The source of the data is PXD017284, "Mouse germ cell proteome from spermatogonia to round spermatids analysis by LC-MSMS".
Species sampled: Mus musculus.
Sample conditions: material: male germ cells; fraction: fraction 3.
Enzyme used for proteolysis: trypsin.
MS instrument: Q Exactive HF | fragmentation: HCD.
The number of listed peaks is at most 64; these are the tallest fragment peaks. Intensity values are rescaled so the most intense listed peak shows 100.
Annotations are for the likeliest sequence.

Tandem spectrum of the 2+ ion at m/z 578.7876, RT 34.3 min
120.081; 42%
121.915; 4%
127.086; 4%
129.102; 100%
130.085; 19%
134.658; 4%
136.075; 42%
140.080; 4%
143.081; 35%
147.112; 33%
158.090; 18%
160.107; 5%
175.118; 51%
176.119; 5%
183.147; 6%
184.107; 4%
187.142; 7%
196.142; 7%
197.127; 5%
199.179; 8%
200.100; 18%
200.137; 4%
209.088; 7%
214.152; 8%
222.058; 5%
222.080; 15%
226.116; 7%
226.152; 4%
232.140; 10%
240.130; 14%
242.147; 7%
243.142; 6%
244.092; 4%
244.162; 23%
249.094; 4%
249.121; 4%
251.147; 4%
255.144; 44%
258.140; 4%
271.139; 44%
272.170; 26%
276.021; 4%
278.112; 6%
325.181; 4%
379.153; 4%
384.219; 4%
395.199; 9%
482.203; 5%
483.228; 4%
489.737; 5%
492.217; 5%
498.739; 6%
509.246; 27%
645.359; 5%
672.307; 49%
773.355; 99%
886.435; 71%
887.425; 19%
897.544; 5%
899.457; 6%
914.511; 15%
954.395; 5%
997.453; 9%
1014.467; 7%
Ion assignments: 136.075 = Y immonium | 143.081 = b2+ | 158.090 = y1-NH3+ | 175.118 = y1+ | 200.100 = internal-AQ | 214.152 = internal-QL-CO | 232.140 = y2+ | 242.147 = internal-QL | 243.142 = a3+ | 271.139 = b3+ | 278.112 = internal-YN | 384.219 = b4+ | 395.199 = y3+ | 492.217 = y4-NH3+ | 498.739 = y8-H2O++ | 509.246 = y4+ | 672.307 = y5+ | 773.355 = y6+ | 886.435 = y7+
Hits:
1. AAQLTYNYGR 99%
Modifications: none; Molecular formula: C51H77N15O16; Mass error: -5.7 ppm; Matched intensity: 50%; Cleavages seen: 8 of 9; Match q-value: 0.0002; Protein's organism: Mus musculus; Order taken from the database: none